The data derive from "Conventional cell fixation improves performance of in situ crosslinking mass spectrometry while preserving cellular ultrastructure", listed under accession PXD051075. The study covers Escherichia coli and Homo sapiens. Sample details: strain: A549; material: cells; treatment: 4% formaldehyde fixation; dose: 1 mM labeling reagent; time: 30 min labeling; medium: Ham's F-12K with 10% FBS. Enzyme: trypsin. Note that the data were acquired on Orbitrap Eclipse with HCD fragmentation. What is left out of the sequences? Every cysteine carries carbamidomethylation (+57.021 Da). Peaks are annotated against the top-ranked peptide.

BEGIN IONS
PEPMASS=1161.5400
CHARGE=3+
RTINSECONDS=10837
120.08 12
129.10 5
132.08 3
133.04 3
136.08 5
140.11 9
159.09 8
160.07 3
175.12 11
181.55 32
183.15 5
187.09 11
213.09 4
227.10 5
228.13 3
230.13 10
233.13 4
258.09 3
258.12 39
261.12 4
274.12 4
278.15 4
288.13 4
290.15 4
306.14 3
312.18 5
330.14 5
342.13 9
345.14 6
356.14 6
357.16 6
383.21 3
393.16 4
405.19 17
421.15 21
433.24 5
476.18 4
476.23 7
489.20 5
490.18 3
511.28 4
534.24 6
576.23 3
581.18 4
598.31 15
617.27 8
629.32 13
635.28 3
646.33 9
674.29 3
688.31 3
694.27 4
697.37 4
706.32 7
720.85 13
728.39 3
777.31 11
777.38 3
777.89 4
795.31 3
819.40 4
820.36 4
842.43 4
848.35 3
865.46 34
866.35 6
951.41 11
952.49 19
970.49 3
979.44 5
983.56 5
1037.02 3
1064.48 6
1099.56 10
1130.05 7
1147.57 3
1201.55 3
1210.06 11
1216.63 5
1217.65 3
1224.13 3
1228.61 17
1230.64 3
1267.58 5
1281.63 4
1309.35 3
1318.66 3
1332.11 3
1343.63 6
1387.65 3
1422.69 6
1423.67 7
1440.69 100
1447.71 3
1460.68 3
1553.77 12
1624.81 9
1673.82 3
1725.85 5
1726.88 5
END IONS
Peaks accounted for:
- 175.12: y_1 +R
- 312.18: y_2 +H
- 383.21: y_3 +A
- 511.28: y_4 +Q
- 598.31: y_5 +S
- 697.37: y_6 +V
- 865.46: y_8 +PA
- 433.24: y_8++
- 952.49: y_9 +S
- 1099.56: y_10 +F
- 1228.61: y_11 +E
- 1343.63: y_12 +D
- 1440.69: y_13 +P
- 720.85: y_13++
- 1553.77: y_14 +L
- 777.38: y_14++
- 1624.81: y_15 +A
- 1725.85: y_16 +T
- 1130.05: y_20++
- 1210.06: y_21++ +C
- 1460.68: y_25++
- 258.12: b_2 +AW
- 405.19: b_3 +F
- 476.23: b_4 +A
- 820.36: b_7 +SEQ
- 951.41: b_8 +M
- 1064.48: b_9 +I
- 1423.67: y_13-NH3
- 1201.55: y_21-NH3++
- 674.29: b_6-H2O
- 230.13: a_2
- 213.09: internal PD
- 233.13: internal PY-CO
- 258.09: internal CP
- 261.12: internal PY
- 274.12: internal IC
- 288.13: internal FAS-H2O
- 306.14: internal FAS
- 342.13: internal PDE
- 345.14: internal SEQ
- 421.15: internal CPY
- 476.18: internal SEQM
- 489.20: internal PDEF
- 534.24: internal ICPY
- 576.23: internal PDEFS
- 581.18: internal CPYC
- 635.28: internal PYCLT
- 706.32: internal PYCLTA
- 120.08: immonium F
- 133.04: immonium C(cam)
- 136.08: immonium Y
- 159.09: immonium W
- 777.89: y_14++ 13C
Peptide call: AWFASEQMICPYCLTALPDEFSPAVSQAHR - 99%
PTMs: only the fixed ones
Formula: C155H228N40O46S3
Calculated monoisotopic mass: 3481.5894 Da
Precursor error: +2.5 ppm
Matched intensity: 68%
Bond coverage: 23 of 29
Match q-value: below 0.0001
Protein: E3 ubiquitin-protein ligase RNF213 (RNF213, Q63HN8)
Protein positions: 4023-4052